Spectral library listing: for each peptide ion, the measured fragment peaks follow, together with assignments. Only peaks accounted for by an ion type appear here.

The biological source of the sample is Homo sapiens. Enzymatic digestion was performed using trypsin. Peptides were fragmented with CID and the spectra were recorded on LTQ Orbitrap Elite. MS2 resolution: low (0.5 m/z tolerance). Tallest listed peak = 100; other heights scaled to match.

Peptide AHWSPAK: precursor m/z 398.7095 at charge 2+
129.2 7 y1-H2O
147.1 6 y1
181.1 9 a2
191.0 3 b2-H2O
192.1 20 b2-NH3
209.1 69 b2
218.2 3 y2
315.3 11 y3
363.2 45 y6++
482.4 5 b4
570.3 6 y5-H2O
588.4 100 y5
589.4 23 y5 iso1
650.4 18 b6
651.4 2 b6 iso1
Chance of being right: 99%